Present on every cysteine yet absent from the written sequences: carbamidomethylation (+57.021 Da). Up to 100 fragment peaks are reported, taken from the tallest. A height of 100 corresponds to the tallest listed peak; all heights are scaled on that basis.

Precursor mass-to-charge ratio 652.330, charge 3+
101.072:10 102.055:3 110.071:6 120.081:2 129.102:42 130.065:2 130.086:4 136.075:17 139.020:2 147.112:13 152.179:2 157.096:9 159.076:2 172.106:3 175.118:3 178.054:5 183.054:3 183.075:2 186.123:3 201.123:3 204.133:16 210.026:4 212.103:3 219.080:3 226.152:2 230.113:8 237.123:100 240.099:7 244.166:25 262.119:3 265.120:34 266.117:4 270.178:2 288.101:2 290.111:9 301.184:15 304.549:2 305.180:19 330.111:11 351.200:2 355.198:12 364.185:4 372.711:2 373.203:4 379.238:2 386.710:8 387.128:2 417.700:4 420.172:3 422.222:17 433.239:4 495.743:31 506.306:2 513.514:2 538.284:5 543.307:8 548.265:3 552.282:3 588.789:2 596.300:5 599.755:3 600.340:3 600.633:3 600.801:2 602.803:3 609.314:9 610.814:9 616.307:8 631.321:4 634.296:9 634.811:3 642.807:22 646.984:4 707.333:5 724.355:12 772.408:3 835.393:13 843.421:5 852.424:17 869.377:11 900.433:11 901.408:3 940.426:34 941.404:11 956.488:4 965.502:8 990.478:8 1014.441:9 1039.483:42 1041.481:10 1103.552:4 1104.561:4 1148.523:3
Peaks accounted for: y1 +K = 147.112 | y2 +G = 204.133 | y3 +T = 305.180 | y4 +Q = 433.239 | y5 +Y = 596.300 | y6 +Q = 724.355 | y7 +Q = 852.424 | y8 +I = 965.502 | b2 +GV = 157.096 | b3 +L = 270.178 | b5 +HV = 506.306 | b7 +HE = 772.408 | b7^2+ = 386.710 | b8^2+ +A = 422.222 | b9 +M(+15.99) = 990.478 | b9^2+ = 495.743 | b10 +I = 1103.552 | b10^2+ = 552.282 | b11^2+ +Q = 616.307 | y1-17 = 130.086 | y2-18 = 186.123 | y6-17 = 707.333 | y7-17 = 835.393 | y7-18^2+ = 417.700 | y9-17^2+ = 548.265 | a2 = 129.102 | imm Q = 101.072 | imm E = 102.055 | imm H = 110.071 | imm Y = 136.075 | b10 isotope = 1104.561
Candidate: GVLHVHEAM(+15.99)IQQYQTGK
Confidence: confident
Calculated monoisotopic mass: 1953.9731 Da | Intensity explained: 37% | Backbone bonds with an ion: 13 of 16 | Protein match: Acetyl-coenzyme A synthetase (acsA, P39062) | Position in protein: 223-239 | Precursor neutral mass: 1953.968 Da

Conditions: The sample was prepared from Bacillus subtilis. Recorded for this sample: strain: NCIB3610. Proteins were proteolysed with trypsin. What were the spectra measured on? Q Exactive.